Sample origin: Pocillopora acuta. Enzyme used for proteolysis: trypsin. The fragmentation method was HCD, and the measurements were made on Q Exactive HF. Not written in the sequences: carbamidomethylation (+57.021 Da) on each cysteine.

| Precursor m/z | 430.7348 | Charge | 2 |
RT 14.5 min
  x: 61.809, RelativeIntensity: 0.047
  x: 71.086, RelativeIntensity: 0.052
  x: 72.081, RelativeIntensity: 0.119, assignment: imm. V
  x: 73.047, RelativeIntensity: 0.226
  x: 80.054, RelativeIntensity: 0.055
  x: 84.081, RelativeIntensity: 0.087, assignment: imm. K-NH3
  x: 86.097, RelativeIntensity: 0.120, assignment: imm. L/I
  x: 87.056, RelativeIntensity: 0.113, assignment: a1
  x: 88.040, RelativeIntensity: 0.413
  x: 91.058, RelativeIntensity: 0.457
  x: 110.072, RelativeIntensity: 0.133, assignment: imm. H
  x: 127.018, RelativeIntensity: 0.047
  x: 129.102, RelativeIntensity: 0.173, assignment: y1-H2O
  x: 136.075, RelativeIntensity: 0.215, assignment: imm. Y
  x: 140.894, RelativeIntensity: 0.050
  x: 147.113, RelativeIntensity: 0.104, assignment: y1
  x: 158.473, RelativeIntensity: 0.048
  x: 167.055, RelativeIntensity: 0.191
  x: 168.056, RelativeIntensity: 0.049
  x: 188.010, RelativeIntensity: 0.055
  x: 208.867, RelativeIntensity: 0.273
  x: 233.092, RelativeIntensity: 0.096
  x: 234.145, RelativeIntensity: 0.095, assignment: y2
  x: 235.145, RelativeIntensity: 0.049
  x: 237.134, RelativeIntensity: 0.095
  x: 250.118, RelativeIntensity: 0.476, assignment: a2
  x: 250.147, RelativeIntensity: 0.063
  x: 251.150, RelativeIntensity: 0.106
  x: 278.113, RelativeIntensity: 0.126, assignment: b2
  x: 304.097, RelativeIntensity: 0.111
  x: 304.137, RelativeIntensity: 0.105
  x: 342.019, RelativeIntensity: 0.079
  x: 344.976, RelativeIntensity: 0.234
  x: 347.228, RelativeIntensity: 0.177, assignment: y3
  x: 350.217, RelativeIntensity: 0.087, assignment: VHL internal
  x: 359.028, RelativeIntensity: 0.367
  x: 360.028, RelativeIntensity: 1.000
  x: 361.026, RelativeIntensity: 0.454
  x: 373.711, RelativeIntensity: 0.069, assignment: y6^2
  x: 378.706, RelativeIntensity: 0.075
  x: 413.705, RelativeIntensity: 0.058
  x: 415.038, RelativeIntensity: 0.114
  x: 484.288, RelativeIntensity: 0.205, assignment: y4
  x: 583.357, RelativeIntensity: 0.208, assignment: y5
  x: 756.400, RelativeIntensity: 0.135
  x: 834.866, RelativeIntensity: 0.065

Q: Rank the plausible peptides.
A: NYVHLSK, 0.99

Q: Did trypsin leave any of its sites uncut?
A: There are none.